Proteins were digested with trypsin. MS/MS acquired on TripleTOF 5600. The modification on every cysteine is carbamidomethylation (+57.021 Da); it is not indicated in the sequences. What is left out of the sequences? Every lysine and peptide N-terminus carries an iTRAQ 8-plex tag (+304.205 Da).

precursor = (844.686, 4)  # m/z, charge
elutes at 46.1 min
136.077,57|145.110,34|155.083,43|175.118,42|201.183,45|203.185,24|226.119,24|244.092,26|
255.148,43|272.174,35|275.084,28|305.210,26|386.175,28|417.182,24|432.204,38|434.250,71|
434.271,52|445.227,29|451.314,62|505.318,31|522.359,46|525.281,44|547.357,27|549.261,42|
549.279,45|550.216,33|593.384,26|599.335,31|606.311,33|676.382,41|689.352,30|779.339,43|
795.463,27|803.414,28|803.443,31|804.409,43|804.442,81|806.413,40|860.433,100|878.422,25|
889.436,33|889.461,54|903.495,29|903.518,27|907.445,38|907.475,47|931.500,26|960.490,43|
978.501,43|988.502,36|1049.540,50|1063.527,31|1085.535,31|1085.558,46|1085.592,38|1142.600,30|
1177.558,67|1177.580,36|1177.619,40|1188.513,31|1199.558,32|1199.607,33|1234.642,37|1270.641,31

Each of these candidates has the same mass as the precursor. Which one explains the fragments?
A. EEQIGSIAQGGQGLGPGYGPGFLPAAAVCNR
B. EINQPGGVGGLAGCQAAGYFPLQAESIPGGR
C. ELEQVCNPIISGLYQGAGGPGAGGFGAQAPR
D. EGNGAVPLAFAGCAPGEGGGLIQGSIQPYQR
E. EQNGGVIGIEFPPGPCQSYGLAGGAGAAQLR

Choice C, ELEQVCNPIISGLYQGAGGPGAGGFGAQAPR. b and y ion matches: 3 for A, 2 for B, 15 for C, 3 for D and 3 for E.

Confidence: confident, 99%
Annotated peaks: immonium Y (136.077), y1 (175.118), internal PGA (226.119), y2-NH3 (255.148), y2 (272.174), b1 (434.250), y5-NH3 (525.281), y6 (599.335), b3 (676.382), y8 (803.414), b4 (804.442), y9 (860.433), b5 (903.518), y11 (988.502), b6 (1063.527), y12 (1085.558), b7 (1177.580), y14 (1199.607), y15 (1270.641)